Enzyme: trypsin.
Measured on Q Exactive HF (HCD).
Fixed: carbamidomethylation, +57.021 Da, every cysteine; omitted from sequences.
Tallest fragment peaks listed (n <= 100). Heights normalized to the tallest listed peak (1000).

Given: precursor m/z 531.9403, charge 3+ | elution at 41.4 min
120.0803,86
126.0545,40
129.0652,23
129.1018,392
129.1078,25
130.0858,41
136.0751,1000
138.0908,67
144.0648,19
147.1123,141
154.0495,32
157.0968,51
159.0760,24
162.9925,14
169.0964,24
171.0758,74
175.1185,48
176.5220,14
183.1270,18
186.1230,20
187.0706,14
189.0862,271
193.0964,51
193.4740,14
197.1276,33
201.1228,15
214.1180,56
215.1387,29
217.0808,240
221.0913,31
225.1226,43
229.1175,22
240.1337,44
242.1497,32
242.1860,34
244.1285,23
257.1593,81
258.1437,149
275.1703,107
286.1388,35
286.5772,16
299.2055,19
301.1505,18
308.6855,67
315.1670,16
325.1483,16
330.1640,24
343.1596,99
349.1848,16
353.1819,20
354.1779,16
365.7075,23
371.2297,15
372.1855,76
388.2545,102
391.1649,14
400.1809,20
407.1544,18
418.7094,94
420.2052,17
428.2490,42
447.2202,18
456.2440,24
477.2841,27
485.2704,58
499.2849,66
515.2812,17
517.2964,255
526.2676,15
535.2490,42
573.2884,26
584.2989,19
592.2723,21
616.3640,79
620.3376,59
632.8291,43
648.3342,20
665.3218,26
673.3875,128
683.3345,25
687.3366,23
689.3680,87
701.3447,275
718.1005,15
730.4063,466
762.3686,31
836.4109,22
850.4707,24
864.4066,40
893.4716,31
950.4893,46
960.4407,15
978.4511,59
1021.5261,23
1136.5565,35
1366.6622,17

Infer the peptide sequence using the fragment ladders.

The precursor appears at m/z 531.9403 with charge 3+; its neutral mass is 1592.799 Da.

y series, C-terminal end first, starting from the mass of water plus a proton (19.018):
y1 147.1123: +128.0945 = K
y2 275.1703: +128.0580 = Q
y3 388.2545: +113.0842 = L/I
y4 517.2964: +129.0419 = E
y5 616.3640: +99.0676 = V
y6 673.3875: +57.0235 = G
y7 730.4063: +57.0188 = G
y8 893.4716: +163.0653 = Y
y9 950.4893: +57.0177 = G
y10 1021.5261: +71.0368 = A
y11 1136.5565: +115.0304 = D
Last y ion to MH+: 457.25 = unidentified residues

b-ion ladder, read starting at the N-terminus, from a single proton (1.007):
b2 217.0808: +216.0735 = possibly D + T, or E + S (order not shown)
b3 330.1640: +113.0832 = L/I
b5 573.2884: +243.1244 = possibly D + K, or R + S (order not shown)
b(n) 701.3447: +128.0563 = possibly Q, or A + G (order not shown)
b(n) 864.4066: +163.0619 = Y
b(n) 978.4511: +114.0445 = a mass that would fit N, or G + G

The complement of y 1136.5565 lies 128.09 from b 330.1640: K

The steps fix [216.0735]LKDAGYGGVELQK, where a mass stands for residues that they leave open. L = Leu or Ile.

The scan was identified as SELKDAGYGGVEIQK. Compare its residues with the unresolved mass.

216.0735 = SE (calculated 216.075)
Its calculated mass is 1592.805 Da, and the precursor gives 1592.799.

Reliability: firm
Peak annotations: {"internal AG": 129.0652, "y1-18": 129.1018, "y1-17": 130.0858, "immonium Y": 136.0751, "y2^2+": 138.0908, "y1": 147.1123, "internal GV": 157.0968, "internal DA-28": 159.0760, "internal DA": 187.0706, "a2": 189.0862, "internal GY-28": 193.0964, "internal VE-28": 201.1228, "internal GGV": 214.1180, "b2": 217.0808, "internal GY": 221.0913, "internal VE": 229.1175, "internal IQ": 242.1497, "internal LK": 242.1860, "internal KD": 244.1285, "y2-18": 257.1593, "y2-17": 258.1437, "y2": 275.1703, "internal GVE": 286.1388, "y5^2+": 308.6855, "internal KDA": 315.1670, "b3": 330.1640, "internal GGVE": 343.1596, "y7^2+": 365.7075, "y3-17": 371.2297, "internal KDAG": 372.1855, "y3": 388.2545, "internal DAGY": 407.1544, "internal LKDA": 428.2490, "y4-18": 499.2849, "y4": 517.2964, "prec-17^3+": 526.2676, "b5": 573.2884, "y5": 616.3640, "y12^2+": 632.8291, "y6": 673.3875, "b7-18": 683.3345, "y13^2+": 689.3680, "b7": 701.3447, "y7": 730.4063, "a8": 836.4109, "b8": 864.4066, "y8": 893.4716, "y9": 950.4893, "b10-18": 960.4407, "b10": 978.4511, "y10": 1021.5261, "y11": 1136.5565}